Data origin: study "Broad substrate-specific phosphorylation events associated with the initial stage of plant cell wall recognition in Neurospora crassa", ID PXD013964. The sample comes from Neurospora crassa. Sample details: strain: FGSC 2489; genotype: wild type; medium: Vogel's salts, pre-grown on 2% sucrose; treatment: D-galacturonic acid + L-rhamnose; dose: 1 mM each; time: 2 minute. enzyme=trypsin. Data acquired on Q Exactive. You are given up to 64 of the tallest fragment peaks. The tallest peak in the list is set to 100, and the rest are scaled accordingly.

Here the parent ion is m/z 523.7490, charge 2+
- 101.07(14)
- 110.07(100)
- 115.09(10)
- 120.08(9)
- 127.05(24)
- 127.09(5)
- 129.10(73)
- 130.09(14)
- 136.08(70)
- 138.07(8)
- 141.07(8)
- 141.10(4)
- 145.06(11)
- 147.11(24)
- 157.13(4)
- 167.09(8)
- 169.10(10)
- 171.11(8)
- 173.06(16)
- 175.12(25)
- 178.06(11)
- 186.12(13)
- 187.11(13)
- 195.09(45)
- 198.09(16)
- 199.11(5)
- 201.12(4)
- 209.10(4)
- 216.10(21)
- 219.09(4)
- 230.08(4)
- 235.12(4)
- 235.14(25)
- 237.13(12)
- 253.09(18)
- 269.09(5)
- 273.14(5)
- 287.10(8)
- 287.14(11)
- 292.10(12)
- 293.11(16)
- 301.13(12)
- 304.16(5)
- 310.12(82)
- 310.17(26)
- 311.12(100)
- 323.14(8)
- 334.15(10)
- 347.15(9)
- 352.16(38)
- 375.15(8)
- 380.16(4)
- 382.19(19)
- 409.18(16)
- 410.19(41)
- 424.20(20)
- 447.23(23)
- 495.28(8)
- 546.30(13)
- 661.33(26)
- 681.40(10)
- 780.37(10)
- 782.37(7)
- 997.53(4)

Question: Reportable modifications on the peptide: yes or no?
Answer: No.

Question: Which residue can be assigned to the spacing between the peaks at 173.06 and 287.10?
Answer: The difference is 114.04, which corresponds to asparagine (N), residue mass 114.04.

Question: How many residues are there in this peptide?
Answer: It contains 9 residues.

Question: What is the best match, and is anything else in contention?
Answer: {"GDNVDVHYK": "firm, 99%"}

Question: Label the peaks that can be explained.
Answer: y1 147.11, y2 310.17, y3 447.23, y4 546.30, y5 661.33, b2 173.06, b3 287.10, y1-H2O 129.10, y1-NH3 130.09, b3-H2O 269.09, a2 145.06, internal-DVH 352.16, H immonium 110.07, Y immonium 136.08

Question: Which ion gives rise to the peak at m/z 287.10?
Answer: m/z 287.10, ion b3, the first 3 residues (GDN), charge 1+.

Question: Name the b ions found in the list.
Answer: b2 and b3.